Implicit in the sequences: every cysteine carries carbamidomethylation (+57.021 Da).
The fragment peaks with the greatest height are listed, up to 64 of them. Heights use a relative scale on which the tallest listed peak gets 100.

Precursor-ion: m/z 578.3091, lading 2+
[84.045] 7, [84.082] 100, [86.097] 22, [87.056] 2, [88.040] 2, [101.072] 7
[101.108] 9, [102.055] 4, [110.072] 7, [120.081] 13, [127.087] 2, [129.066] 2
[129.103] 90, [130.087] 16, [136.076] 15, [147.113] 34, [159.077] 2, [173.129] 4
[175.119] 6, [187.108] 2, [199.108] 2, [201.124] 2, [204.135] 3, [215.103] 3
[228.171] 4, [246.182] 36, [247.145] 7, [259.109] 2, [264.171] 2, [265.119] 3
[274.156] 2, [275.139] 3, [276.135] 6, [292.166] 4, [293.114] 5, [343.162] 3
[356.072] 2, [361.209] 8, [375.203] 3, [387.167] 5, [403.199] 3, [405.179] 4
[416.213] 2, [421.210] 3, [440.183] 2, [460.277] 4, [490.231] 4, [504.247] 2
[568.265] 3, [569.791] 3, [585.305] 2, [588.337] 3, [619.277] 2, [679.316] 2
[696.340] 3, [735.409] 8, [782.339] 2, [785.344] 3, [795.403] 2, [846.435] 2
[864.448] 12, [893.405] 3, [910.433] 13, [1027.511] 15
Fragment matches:
- 147.113: y1
- 246.182: y2
- 361.209: y3
- 460.277: y4
- 588.337: y5
- 735.409: y6
- 864.448: y7
- 1027.511: y8
- 292.166: b2
- 421.210: b3
- 696.340: b5
- 795.403: b6
- 910.433: b7
- 129.103: y1-H2O
- 130.087: y1-NH3
- 228.171: y2-H2O
- 846.435: y7-H2O
- 274.156: b2-H2O
- 275.139: b2-NH3
- 403.199: b3-H2O
- 679.316: b5-NH3
- 893.405: b7-NH3
- 101.108: a1
- 264.171: a2
- 569.791: parent-NH3 2+
- 343.162: internal QVD
- 375.203: internal FQV
- 387.167: internal EFQ-H2O
- 405.179: internal EFQ
- 440.183: internal YEF
- 490.231: internal FQVD
- 504.247: internal EFQV
- 84.045: imm E-H2O
- 84.082: imm K-NH3
- 88.040: imm D
- 101.072: imm Q
- 102.055: imm E
- 120.081: imm F
- 136.076: imm Y
Hits:
* KYEFQVDVK (confident, 99%)
Chemical formula: C54H82N12O16; Share of listed intensity explained: 83%; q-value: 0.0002; From protein: Apolipophorins (Q9U943); Residues: 1362-1370; Observed mass: 1154.604 Da; Order not shown by the fragments: none

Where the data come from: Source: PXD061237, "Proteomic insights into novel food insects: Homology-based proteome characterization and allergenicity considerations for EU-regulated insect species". Recorded for this sample: material: dried whole insect powder. The sample was digested using trypsin. Measured on Q Exactive HF.